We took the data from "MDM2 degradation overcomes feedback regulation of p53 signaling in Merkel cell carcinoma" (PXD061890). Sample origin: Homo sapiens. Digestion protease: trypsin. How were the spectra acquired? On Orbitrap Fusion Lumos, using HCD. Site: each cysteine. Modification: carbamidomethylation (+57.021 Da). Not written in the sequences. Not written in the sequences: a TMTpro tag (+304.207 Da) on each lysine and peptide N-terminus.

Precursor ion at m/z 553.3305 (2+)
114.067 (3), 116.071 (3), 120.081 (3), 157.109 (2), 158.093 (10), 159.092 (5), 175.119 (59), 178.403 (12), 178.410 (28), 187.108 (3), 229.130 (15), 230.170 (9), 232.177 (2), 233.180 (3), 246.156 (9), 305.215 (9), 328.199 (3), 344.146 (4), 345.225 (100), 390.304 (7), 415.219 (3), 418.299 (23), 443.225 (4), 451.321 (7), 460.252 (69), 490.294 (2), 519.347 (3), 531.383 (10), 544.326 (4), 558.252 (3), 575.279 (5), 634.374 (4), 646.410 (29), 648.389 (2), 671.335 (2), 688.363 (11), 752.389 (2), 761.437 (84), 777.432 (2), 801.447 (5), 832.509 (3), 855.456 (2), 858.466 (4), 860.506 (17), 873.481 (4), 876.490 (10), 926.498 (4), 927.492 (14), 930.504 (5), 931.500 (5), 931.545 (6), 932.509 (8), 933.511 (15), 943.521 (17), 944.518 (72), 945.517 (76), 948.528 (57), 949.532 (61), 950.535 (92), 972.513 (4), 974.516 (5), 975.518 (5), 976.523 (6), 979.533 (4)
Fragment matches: 175.119 y1 | 246.156 y2 | 345.225 y3 | 460.252 y4 | 688.363 y6 | 418.299 b1 | 646.410 b3 | 761.437 b4 | 860.506 b5 | 931.545 b6 | 157.109 y1-H2O | 158.093 y1-NH3 | 229.130 y2-NH3 | 328.199 y3-NH3 | 443.225 y4-NH3 | 671.335 y6-NH3 | 390.304 a1 | 832.509 a5 | 544.326 prec-H2O++ | 344.146 internal VED | 305.215 whole tag
Best match: LVEDVAR - 0.95
Mods: only the fixed ones; Intensity explained: 44%; Bonds covered: 5 of 6; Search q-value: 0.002; Organism: Homo sapiens